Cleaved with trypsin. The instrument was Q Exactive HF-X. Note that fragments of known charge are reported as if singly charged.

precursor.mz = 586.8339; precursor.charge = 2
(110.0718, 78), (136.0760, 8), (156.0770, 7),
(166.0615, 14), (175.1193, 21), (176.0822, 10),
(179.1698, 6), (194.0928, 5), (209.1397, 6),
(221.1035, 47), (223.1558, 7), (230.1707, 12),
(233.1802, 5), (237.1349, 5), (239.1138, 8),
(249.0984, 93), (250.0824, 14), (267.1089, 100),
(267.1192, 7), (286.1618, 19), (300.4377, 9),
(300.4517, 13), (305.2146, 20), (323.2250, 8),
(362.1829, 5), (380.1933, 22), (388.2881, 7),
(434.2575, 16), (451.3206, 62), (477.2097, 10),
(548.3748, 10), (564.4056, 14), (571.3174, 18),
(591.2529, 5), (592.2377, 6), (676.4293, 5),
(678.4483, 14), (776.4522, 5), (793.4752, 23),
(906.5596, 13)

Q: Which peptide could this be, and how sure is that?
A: EHIDNIK[TMTpro] (prob. 99%)

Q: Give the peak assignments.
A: 451.32 y1 +K[TMTpro], 564.41 y2 +I, 678.45 y3 +N, 793.48 y4 +D, 906.56 y5 +I, 267.11 b2 +EH, 380.19 b3 +I, 776.45 y4-NH3, 249.10 b2-H2O, 362.18 b3-H2O, 477.21 b4-H2O, 591.25 b5-H2O, 592.24 b5-NH3, 239.11 a2, 110.07 imm(H), 305.21 cleaved tag

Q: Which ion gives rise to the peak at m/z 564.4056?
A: m/z 564.4056 is assigned as y2, that is, the last 2 residues (IK), charge 1+.

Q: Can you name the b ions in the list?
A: b2 and b3.

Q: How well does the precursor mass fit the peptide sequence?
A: The theoretical m/z is 586.8334, which gives an error of +0.9 ppm.

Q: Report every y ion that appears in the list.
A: y1, y2, y3, y4 and y5.